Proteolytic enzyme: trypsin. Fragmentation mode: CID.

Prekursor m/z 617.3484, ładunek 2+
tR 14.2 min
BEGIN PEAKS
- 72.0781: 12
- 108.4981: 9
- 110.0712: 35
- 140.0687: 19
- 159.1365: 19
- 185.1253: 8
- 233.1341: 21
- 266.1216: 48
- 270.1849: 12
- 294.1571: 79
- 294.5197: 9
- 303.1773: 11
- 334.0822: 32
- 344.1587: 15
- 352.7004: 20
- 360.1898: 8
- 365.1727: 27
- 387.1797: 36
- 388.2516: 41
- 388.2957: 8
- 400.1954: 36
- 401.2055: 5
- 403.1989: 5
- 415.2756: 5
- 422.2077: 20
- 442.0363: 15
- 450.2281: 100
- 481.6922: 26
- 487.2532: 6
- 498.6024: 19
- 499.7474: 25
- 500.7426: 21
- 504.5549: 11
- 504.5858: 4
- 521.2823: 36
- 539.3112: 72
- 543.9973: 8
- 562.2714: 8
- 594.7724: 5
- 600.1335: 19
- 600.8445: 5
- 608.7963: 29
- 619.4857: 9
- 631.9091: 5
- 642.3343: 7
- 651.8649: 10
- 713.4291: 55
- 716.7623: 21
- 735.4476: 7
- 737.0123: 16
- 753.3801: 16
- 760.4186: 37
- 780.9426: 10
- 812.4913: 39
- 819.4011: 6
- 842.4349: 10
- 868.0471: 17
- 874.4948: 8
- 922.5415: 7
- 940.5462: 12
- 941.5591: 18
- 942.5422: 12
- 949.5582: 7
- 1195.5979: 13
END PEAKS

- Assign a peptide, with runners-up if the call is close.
  GVHQVPTVLQR [very likely]

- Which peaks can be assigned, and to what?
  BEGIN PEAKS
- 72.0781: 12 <Imm-V>
- 108.4981: 9 <?>
- 110.0712: 35 <Imm-H>
- 140.0687: 19 <?>
- 159.1365: 19 <?>
- 185.1253: 8 <?>
- 233.1341: 21 <?>
- 266.1216: 48 <?>
- 270.1849: 12 <?>
- 294.1571: 79 <b3>
- 294.5197: 9 <?>
- 303.1773: 11 <y2>
- 334.0822: 32 <?>
- 344.1587: 15 <?>
- 352.7004: 20 <?>
- 360.1898: 8 <b7^2>
- 365.1727: 27 <?>
- 387.1797: 36 <?>
- 388.2516: 41 <?>
- 388.2957: 8 <?>
- 400.1954: 36 <?>
- 401.2055: 5 <?>
- 403.1989: 5 <?>
- 415.2756: 5 <?>
- 422.2077: 20 <b4>
- 442.0363: 15 <?>
- 450.2281: 100 <?>
- 481.6922: 26 <?>
- 487.2532: 6 <?>
- 498.6024: 19 <?>
- 499.7474: 25 <?>
- 500.7426: 21 <?>
- 504.5549: 11 <?>
- 504.5858: 4 <?>
- 521.2823: 36 <b5>
- 539.3112: 72 <y9^2>
- 543.9973: 8 <?>
- 562.2714: 8 <?>
- 594.7724: 5 <?>
- 600.1335: 19 <?>
- 600.8445: 5 <?>
- 608.7963: 29 <?>
- 619.4857: 9 <?>
- 631.9091: 5 <?>
- 642.3343: 7 <?>
- 651.8649: 10 <?>
- 713.4291: 55 <y6>
- 716.7623: 21 <?>
- 735.4476: 7 <?>
- 737.0123: 16 <?>
- 753.3801: 16 <?>
- 760.4186: 37 <?>
- 780.9426: 10 <?>
- 812.4913: 39 <y7>
- 819.4011: 6 <?>
- 842.4349: 10 <?>
- 868.0471: 17 <?>
- 874.4948: 8 <?>
- 922.5415: 7 <y8-H2O>
- 940.5462: 12 <y8>
- 941.5591: 18 <?>
- 942.5422: 12 <?>
- 949.5582: 7 <?>
- 1195.5979: 13 <?>
END PEAKS

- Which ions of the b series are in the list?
  b3, b4, b5 and b7.

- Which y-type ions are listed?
  y2, y6, y7, y8 and y9.